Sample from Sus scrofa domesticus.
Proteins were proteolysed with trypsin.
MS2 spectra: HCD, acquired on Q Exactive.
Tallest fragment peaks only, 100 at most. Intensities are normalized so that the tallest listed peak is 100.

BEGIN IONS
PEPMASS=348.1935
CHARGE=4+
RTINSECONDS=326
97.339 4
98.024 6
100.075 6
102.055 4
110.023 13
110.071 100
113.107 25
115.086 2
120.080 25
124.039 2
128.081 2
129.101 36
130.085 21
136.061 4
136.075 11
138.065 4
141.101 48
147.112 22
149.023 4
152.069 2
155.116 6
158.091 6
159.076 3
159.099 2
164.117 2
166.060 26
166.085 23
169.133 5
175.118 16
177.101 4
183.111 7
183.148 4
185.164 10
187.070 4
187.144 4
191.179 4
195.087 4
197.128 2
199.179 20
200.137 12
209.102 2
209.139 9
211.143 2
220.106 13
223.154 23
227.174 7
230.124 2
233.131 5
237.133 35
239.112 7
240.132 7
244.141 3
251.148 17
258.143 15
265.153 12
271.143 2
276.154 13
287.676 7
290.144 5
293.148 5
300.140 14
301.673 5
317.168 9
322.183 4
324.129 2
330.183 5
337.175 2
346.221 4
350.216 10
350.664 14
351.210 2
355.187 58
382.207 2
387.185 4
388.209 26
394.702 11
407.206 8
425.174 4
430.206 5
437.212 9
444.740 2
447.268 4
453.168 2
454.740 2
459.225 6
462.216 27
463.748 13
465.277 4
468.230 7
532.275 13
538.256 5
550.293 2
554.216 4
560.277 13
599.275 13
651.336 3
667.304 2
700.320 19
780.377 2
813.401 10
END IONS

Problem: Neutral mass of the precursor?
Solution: 1388.745 Da, where the mass equals 4 times (m/z − 1.00728).

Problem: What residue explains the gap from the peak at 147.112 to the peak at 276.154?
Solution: The residue mass of glutamate (E) is 129.043, which matches the gap of 129.042.

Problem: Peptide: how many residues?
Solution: A total of 12 residues.

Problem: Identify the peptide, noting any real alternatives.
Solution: NLVHIITHGEEK (99%)

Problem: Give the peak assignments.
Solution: y1 = 147.112 | y2 = 276.154 | y4 = 462.216 | y5 = 599.275 | y5++ = 300.140 | y6 = 700.320 | y6++ = 350.664 | y7 = 813.401 | y7++ = 407.206 | y8++ = 463.748 | y9++ = 532.275 | y9+++ = 355.187 | y10+++ = 388.209 | y1-H2O = 129.101 | y1-NH3 = 130.085 | y2-H2O = 258.143 | y3-H2O = 387.185 | y8-H2O++ = 454.740 | a2 = 200.137 | internal-HGE = 324.129 | internal-LVH = 350.216 | internal-THGE = 425.174 | internal-HGEE = 453.168 | internal-HIIT = 465.277 | E immonium = 102.055 | H immonium = 110.071

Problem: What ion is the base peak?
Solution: Peak at m/z 110.071, assigned H immonium: the immonium ion of histidine.